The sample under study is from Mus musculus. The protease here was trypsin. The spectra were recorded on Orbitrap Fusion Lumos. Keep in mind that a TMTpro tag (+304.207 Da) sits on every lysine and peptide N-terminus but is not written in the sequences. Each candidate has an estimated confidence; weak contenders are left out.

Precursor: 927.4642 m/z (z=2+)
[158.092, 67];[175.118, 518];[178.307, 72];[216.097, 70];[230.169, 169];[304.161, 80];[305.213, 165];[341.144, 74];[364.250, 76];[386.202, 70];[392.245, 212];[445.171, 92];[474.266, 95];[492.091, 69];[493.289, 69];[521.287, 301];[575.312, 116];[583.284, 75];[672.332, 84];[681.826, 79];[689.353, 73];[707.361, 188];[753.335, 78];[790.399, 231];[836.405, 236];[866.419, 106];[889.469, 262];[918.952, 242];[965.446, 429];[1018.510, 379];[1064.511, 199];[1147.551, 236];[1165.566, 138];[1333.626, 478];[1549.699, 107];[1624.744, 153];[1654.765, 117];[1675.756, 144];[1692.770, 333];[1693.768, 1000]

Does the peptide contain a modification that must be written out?
Nope.

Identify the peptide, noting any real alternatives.
SEWEEVTNTAVER, 99%

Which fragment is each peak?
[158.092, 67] y1-NH3;[175.118, 518] y1;[178.307, 72] ?;[216.097, 70] int(TN);[230.169, 169] ?;[304.161, 80] y2;[305.213, 165] cleaved tag;[341.144, 74] ?;[364.250, 76] a1;[386.202, 70] y3-NH3;[392.245, 212] b1;[445.171, 92] int(EWE);[474.266, 95] y4;[492.091, 69] ?;[493.289, 69] a2;[521.287, 301] b2;[575.312, 116] y5;[583.284, 75] ?;[672.332, 84] y6-NH3;[681.826, 79] ?;[689.353, 73] y6;[707.361, 188] b3;[753.335, 78] ?;[790.399, 231] y7;[836.405, 236] b4;[866.419, 106] ?;[889.469, 262] y8;[918.952, 242] precursor-NH3++;[965.446, 429] b5;[1018.510, 379] y9;[1064.511, 199] b6;[1147.551, 236] y10;[1165.566, 138] b7;[1333.626, 478] y11;[1549.699, 107] ?;[1624.744, 153] ?;[1654.765, 117] ?;[1675.756, 144] ?;[1692.770, 333] ?;[1693.768, 1000] ?

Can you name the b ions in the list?
b1, b2, b3, b4, b5, b6 and b7.

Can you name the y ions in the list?
y1, y2, y4, y5, y6, y7, y8, y9, y10 and y11.

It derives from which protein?
Titin (Ttn, A2ASS6), residues 17333 to 17345.

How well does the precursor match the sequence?
+0.6 ppm, based on a calculated m/z of 927.4637.